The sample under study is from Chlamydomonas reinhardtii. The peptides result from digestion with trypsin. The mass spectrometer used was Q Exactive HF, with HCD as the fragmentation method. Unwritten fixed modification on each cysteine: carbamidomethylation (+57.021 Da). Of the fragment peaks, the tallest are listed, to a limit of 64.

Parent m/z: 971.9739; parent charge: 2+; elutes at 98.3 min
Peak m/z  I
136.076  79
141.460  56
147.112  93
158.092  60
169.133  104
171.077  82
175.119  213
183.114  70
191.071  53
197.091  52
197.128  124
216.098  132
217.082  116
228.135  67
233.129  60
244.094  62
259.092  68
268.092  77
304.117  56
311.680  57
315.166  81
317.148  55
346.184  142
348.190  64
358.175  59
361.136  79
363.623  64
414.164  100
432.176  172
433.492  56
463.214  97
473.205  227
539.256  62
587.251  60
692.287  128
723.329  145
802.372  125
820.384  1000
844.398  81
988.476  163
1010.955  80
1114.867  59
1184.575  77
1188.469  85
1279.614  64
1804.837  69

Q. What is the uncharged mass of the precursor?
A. The neutral mass is 1941.933 Da, from (m/z − 1.00728) × 2.

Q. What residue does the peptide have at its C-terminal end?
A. K, that is, lysine.

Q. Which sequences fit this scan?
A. DTSGAVVEPVPAPPYDNSK
P(correct): 0.99
Runners-up: none close

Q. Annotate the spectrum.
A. 820.384 -> y7; 473.205 -> internal PPYD; 432.176 -> b5; 988.476 -> y9; 723.329 -> y6; 216.098 -> internal SGA; 802.372 -> y7-H2O; 197.128 -> internal PV; 217.082 -> b2; 169.133 -> internal PV-CO; 414.164 -> b5-H2O; 463.214 -> y4; 147.112 -> y1; 315.166 -> internal SGAV; 361.136 -> b4; 136.076 -> imm. Y; 228.135 -> internal GAV; 348.190 -> y3; 358.175 -> internal PPY; 304.117 -> b3; 317.148 -> internal TSGA

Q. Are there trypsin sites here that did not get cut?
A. No, none.

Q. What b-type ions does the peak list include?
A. b2, b3, b4 and b5.

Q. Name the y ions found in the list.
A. y1, y3, y4, y6, y7 and y9.